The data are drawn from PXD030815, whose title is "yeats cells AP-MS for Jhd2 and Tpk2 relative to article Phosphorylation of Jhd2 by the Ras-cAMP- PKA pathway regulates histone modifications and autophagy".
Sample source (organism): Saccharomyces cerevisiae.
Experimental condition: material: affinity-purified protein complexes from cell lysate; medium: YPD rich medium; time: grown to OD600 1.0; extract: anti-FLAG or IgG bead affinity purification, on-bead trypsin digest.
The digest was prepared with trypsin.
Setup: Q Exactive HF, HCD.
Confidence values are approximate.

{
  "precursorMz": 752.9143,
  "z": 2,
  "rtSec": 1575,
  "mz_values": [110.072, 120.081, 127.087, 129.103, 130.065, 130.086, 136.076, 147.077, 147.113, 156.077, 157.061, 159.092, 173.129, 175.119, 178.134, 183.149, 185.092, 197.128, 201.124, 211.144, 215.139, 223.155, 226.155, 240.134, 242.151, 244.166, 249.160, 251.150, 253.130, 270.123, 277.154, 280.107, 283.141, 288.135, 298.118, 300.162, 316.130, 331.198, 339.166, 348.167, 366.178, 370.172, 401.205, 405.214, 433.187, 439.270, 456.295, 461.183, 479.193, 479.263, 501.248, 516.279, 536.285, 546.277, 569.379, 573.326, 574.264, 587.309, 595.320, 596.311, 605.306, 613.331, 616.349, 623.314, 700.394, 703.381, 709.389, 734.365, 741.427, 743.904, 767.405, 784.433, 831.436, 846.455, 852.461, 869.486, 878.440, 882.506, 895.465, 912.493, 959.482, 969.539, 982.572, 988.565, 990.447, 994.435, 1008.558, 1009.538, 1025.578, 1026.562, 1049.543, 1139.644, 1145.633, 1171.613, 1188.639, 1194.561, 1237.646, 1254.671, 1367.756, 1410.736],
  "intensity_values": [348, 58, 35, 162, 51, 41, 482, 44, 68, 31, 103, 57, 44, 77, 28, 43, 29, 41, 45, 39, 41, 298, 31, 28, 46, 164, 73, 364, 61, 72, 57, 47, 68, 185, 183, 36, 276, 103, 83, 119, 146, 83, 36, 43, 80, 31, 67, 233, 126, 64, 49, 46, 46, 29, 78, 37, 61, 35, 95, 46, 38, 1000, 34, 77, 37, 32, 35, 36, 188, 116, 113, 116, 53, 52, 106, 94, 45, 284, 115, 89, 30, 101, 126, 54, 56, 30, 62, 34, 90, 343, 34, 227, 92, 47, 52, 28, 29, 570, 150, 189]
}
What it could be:
1. HLDLGSPSELPIAR [good]
Modified residues: none; Elemental formula: C66H109N19O21; Theoretical neutral mass: 1503.8045 Da; Cleavages seen: 9 of 13; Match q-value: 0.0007; From protein: Aromatic amino acid aminotransferase 2 (ARO9, P38840); Protein positions: 85-98; Organism: Saccharomyces cerevisiae; Specificity: one end was not made by the enzyme; Order not fixed by the main ion series: P7-E9, P11-A13
Labelled peaks: 1254.671 y12 | 251.150 b2 | 110.072 immonium H | 1026.562 y10 | 223.155 a2 | 882.506 y8 | 1139.644 y11 | 1367.756 y13 | 366.178 b3 | 348.167 b3-H2O | 743.904 precursor-H2O++ | 969.539 y9 | 595.320 a6 | 569.379 y5 | 623.314 b6 | 175.119 y1 | 456.295 y4 | 479.263 b4 | 1008.558 y10-H2O | 536.285 b5 | 605.306 b6-H2O | 1009.538 y10-NH3 | 439.270 y4-NH3 | 1237.646 y12-NH3